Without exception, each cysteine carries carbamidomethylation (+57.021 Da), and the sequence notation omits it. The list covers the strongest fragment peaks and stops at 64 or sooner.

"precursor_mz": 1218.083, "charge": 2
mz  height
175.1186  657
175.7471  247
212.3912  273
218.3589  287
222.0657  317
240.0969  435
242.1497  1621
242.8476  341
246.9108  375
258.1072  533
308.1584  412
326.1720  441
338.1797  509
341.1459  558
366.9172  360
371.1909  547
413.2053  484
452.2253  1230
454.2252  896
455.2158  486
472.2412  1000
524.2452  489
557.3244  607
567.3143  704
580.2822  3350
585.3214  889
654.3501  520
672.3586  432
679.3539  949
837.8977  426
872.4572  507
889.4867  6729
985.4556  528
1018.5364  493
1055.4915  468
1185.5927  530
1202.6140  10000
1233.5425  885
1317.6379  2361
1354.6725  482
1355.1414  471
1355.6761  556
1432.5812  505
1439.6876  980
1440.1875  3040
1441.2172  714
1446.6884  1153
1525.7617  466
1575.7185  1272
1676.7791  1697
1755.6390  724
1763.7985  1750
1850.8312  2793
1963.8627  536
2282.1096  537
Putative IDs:
#1 LQETLSSTEEDPSEPLVQNYR: 99%
Modifications: none
Matched intensity: 75%
Bond coverage: 17 of 20
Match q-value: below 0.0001
Species: Mus musculus
Observed mass: 2434.151 Da
Peaks accounted for:
175.1186 → y1
240.0969 → int. QE-H2O
242.1497 → b2
258.1072 → int. QE
338.1797 → y2
371.1909 → b3
452.2253 → y3
454.2252 → b4-H2O
455.2158 → b4-NH3
472.2412 → b4
557.3244 → a5
567.3143 → b5-H2O
580.2822 → y4
585.3214 → b5
654.3501 → b6-H2O
672.3586 → b6
679.3539 → y5
872.4572 → y7-NH3
889.4867 → y7
1018.5364 → y8
1185.5927 → y10-NH3
1202.6140 → y10
1233.5425 → b11
1317.6379 → y11
1446.6884 → y12
1575.7185 → y13
1676.7791 → y14
1763.7985 → y15
1850.8312 → y16

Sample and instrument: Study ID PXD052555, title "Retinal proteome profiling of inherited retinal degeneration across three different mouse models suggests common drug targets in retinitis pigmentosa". Sample origin: Mus musculus. Conditions of this sample: material: retina; genotype: Pde6b rd10 homozygous; health: retinitis pigmentosa model; time: postnatal day 38; setting: dark rearing to postnatal day 28, then cyclic light rearing for 9 days; sex: male. The protease here was trypsin. Note that the data were acquired on Q Exactive with HCD fragmentation.